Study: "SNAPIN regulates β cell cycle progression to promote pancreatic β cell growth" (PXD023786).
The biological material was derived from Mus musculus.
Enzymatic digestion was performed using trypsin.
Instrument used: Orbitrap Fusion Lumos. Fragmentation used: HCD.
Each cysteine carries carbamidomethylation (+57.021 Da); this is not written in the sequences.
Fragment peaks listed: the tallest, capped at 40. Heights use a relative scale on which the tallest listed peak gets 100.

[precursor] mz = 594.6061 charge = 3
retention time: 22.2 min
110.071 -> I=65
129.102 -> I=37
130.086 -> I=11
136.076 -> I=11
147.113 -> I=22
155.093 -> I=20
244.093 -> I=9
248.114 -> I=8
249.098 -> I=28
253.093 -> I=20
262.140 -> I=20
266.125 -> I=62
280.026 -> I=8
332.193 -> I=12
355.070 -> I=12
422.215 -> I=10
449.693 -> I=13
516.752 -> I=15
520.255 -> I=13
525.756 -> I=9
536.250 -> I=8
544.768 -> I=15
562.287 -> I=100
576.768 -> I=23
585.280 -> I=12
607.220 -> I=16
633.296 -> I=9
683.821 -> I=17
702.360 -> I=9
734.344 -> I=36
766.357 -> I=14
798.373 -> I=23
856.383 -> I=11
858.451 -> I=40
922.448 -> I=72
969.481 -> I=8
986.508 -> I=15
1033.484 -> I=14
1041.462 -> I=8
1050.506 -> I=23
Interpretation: ADGATTYEENRAEAQR
Assignment confidence: fairly confident, 90%
Other contenders: nothing close
Modified residues: none
Theoretical neutral mass: 1780.7976 Da
Mass error: -0.6 ppm
Bonds covered: 5 of 15
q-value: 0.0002
Protein's organism: Mus musculus
Measured neutral mass: 1780.796 Da
Order taken from the database: A1-D2, Y7-R16
Fragment matches: [(136.076, "imm. Y"), (244.093, "b3"), (633.296, "y10++"), (683.821, "y11++"), (734.344, "y12++"), (798.373, "y14++")]